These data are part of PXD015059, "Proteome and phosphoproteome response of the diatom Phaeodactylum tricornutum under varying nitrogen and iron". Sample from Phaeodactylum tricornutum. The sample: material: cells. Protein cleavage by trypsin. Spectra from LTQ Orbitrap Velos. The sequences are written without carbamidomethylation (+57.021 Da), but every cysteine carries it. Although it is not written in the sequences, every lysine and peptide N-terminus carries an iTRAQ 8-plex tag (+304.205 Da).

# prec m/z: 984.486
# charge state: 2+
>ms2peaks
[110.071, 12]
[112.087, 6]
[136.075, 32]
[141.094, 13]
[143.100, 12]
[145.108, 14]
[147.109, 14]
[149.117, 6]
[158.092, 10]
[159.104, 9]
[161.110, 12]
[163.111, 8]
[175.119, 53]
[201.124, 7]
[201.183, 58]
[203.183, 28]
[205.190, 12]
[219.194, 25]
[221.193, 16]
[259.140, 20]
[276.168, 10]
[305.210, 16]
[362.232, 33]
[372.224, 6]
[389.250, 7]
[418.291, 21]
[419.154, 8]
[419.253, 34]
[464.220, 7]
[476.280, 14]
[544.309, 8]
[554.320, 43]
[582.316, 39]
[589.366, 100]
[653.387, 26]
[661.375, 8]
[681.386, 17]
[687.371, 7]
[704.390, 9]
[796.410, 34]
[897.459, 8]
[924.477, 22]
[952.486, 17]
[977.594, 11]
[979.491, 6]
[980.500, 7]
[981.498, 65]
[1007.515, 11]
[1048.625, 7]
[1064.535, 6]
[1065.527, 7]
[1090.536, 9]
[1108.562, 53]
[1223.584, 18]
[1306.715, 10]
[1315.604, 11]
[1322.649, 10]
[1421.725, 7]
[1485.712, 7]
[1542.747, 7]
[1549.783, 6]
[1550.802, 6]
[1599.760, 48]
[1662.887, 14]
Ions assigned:
112.09,immonium R-NH3
136.08,immonium Y
158.09,y1-NH3
175.12,y1
201.12,int. IS
259.14,y2-NH3
276.17,y2
305.21,tag ion
362.23,b1
372.22,y3-NH3
389.25,y3
419.25,b2
476.28,y4
554.32,a3
582.32,b3
589.37,y5
653.39,a4
681.39,b4
687.37,y6-NH3
704.39,y6
796.41,b5
897.46,b6
924.48,y8
952.49,precursor-CH4SO^2+
980.50,b7-CH4SO
1007.52,y9-CH4SO
1108.56,y10-CH4SO
1223.58,y11-CH4SO
1315.60,b10-CH4SO
1322.65,y12-CH4SO
1485.71,y13-CH4SO
1542.75,y14-CH4SO
Proposed sequence: GGYVDTM[Oxidation]GYDISLTR - 99%
Calculated mass: 1966.9613 Da
Share of listed intensity explained: 58%
Backbone bonds with an ion: 13 of 14
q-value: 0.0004
Protein match: Isochorismatase-like domain-containing protein (PTTT1_LOCUS46087, A0A8J9TCG9)
Organism: Phaeodactylum tricornutum
Observed mass: 1966.957 Da
Order taken from the database: G8-Y9